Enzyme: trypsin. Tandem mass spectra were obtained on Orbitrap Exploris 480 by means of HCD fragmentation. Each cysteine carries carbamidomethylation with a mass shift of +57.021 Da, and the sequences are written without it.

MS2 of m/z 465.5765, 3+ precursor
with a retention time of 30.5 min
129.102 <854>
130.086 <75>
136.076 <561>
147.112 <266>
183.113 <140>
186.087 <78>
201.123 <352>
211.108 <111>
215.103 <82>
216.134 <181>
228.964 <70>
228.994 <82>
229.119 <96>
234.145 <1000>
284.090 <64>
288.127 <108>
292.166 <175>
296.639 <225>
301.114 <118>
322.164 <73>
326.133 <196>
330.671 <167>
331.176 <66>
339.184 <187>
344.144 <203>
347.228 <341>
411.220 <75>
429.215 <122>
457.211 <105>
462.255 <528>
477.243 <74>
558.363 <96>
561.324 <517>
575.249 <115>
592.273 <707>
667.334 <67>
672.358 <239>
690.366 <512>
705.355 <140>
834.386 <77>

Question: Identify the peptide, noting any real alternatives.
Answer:
  YKGQDLEVDISK - firm

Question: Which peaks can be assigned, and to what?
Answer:
m/z 129.102: y(1)-H2O+
m/z 130.086: y(1)-NH3+
m/z 136.076: immonium Y
m/z 147.112: y(1)+
m/z 183.113: internal IS-H2O
m/z 186.087: internal GQ
m/z 201.123: internal IS
m/z 215.103: internal VD
m/z 216.134: y(2)-H2O+
m/z 229.119: internal DL
m/z 234.145: y(2)+
m/z 288.127: b(5)-NH3++
m/z 292.166: b(2)+
m/z 296.639: b(5)++
m/z 301.114: internal GQD
m/z 326.133: internal EVD-H2O
m/z 331.176: b(3)-H2O+
m/z 344.144: internal EVD
m/z 347.228: y(3)+
m/z 411.220: y(11)+++
m/z 462.255: y(4)+
m/z 477.243: b(4)+
m/z 561.324: y(5)+
m/z 575.249: b(5)-NH3+
m/z 592.273: b(5)+
m/z 672.358: y(6)-H2O+
m/z 690.366: y(6)+
m/z 705.355: b(6)+